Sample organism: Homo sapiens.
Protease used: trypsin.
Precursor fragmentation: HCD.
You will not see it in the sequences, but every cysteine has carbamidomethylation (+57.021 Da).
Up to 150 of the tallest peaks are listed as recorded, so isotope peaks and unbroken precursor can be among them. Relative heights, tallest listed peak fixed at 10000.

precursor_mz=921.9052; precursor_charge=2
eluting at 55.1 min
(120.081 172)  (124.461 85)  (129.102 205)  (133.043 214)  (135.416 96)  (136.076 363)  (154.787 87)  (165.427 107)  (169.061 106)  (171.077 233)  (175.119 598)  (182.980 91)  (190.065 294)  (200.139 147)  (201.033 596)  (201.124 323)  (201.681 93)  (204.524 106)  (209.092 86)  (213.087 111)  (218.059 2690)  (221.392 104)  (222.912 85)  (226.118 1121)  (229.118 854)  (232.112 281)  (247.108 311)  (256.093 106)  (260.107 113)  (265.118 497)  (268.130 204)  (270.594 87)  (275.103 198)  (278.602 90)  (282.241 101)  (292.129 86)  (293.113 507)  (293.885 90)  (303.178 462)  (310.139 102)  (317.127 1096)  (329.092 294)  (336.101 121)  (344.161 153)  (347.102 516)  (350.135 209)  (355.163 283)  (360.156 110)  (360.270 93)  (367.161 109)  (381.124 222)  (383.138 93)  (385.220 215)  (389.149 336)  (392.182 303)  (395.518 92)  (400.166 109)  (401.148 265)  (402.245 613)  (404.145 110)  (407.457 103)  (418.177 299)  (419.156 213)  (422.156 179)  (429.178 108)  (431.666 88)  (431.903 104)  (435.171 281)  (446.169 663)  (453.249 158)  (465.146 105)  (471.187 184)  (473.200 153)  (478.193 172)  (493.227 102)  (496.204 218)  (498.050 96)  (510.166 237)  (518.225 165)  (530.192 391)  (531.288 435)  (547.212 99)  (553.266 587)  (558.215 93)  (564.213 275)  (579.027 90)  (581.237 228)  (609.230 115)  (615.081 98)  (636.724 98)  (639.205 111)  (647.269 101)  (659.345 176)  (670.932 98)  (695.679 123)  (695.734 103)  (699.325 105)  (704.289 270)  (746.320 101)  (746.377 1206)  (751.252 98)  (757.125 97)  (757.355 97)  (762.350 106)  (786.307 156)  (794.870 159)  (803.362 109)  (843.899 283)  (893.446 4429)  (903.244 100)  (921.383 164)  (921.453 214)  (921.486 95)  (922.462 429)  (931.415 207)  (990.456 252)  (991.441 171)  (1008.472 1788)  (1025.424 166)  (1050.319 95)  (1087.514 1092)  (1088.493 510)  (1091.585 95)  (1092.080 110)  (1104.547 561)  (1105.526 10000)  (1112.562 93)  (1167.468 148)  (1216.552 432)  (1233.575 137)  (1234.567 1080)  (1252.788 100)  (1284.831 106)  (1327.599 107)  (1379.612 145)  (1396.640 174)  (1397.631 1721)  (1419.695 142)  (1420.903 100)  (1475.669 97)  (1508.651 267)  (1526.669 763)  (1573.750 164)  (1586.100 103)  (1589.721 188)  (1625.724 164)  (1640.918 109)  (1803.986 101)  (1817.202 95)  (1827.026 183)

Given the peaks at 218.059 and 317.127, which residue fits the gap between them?
Peak-to-peak difference 99.068; matches valine (V), residue mass 99.068.

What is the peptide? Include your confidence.
GCVEYEPN(deam)FSQEVQR
How sure: 99%

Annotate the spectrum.
y_9	1105.53
y_7	893.45
b_2	218.06
y_8	1008.47
y_11	1397.63
y_6	746.38
b_3	317.13
y_9-H2O	1087.51
y_10	1234.57
internal-VE	229.12
y_12	1526.67
b_4	446.17
y_3	402.25
y_1	175.12
y_9(2+)	553.27
y_9-NH3	1088.49
internal-EY	293.11
internal-EY-CO	265.12
y_2	303.18
y_4	531.29
y_10-H2O	1216.55
imm. Y	136.08
internal-CVE	389.15
internal-VE-CO	201.12
internal-VEY	392.18
a_4	418.18
a_2	190.07
internal-CV-CO	232.11
internal-PN(deam)FSQE	704.29
y_12-H2O	1508.65
y_8-H2O	990.46
a_5	581.24
y_3-NH3	385.22
imm. C(cam)	133.04
internal-N(deam)FS	350.14
internal-EY-H2O	275.10
internal-EYE	422.16
y_5	659.35
internal-N(deam)FSQ	478.19
imm. F	120.08
y_8-NH3	991.44
y_11-H2O	1379.61
b_5	609.23
internal-CV	260.11
internal-PN(deam)	213.09
internal-PN(deam)F	360.16
internal-EYE-H2O	404.15
y_11(2+)	699.33

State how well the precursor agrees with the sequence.
Calculation gives m/z 921.9018, hence an error of +3.7 ppm.

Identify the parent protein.
Glutathione hydrolase 5 proenzyme (GGT5, P36269), residues 528 to 542.